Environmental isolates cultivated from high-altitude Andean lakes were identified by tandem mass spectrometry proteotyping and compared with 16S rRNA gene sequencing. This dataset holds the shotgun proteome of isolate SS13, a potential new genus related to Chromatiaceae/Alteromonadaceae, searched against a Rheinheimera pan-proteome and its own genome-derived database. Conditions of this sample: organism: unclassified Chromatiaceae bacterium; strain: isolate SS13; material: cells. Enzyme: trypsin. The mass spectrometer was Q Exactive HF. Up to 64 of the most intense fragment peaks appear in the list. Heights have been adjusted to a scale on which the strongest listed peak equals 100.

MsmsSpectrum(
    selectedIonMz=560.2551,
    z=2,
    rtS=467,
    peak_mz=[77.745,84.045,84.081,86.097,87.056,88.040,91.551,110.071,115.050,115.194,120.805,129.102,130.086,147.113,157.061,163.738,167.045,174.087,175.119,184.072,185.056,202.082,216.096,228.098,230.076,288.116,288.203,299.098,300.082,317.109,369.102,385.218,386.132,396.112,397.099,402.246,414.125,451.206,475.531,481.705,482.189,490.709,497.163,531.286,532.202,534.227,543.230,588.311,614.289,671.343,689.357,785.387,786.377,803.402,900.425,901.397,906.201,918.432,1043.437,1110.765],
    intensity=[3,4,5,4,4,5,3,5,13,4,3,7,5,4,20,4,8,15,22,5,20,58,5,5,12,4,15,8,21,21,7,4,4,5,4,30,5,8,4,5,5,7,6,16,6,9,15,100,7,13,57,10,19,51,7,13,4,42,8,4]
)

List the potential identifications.
SNDNTGENLR (very high)

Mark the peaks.
588.311  y5
202.082  b2
689.357  y6
803.402  y7
918.432  y8
402.246  y3
175.119  y1
317.109  b3
300.082  b3-NH3
185.056  b2-NH3
786.377  y7-NH3
531.286  y4
288.203  y2
174.087  a2
901.397  y8-NH3
671.343  y6-H2O
230.076  int ND
785.387  y7-H2O
299.098  b3-H2O
451.206  y8-NH3++
900.425  y8-H2O
532.202  b5
414.125  b4-NH3
184.072  b2-H2O
88.040  immonium D
216.096  int NT
87.056  immonium N
86.097  immonium L/I
84.045  immonium E-H2O
385.218  y3-NH3

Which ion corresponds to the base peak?
m/z 588.311 is y5: the last 5 residues (GENLR), charge 1+.

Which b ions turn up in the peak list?
b2, b3 and b5.

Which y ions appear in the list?
y1, y2, y3, y4, y5, y6, y7 and y8.